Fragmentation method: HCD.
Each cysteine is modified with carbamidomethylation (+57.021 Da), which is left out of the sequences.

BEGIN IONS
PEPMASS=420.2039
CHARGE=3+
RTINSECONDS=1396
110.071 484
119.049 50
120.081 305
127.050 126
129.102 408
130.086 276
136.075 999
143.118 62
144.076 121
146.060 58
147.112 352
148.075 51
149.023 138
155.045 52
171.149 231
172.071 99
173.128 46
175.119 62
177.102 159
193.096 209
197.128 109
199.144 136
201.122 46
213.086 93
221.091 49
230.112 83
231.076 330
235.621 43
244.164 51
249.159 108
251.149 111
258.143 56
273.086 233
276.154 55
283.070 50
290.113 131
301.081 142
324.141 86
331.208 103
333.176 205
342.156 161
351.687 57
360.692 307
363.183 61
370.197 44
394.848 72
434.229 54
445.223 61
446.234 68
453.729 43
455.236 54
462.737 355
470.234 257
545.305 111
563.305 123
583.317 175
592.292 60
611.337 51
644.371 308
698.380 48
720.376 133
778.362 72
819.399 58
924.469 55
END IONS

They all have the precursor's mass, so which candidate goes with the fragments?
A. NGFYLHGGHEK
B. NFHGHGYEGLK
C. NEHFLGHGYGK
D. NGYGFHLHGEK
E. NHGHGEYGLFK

Option D.

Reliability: 99%
Marked peaks: 110.071 -> imm H, 120.081 -> imm F, 129.102 -> y1-H2O, 130.086 -> y1-NH3, 136.075 -> imm Y, 144.076 -> a2, 147.112 -> y1, 155.045 -> b2-NH3, 172.071 -> b2, 193.096 -> int GY-CO, 221.091 -> int GY, 235.621 -> y4²⁺, 251.149 -> int HL, 258.143 -> y2-H2O, 276.154 -> y2, 333.176 -> y3, 342.156 -> int GFH, 351.687 -> y6-H2O²⁺, 360.692 -> y6²⁺, 363.183 -> y9³⁺, 434.229 -> y7²⁺, 453.729 -> y8-H2O²⁺, 455.236 -> int GFHL, 462.737 -> y8²⁺, 470.234 -> y4, 583.317 -> y5, 720.376 -> y6, 924.469 -> y8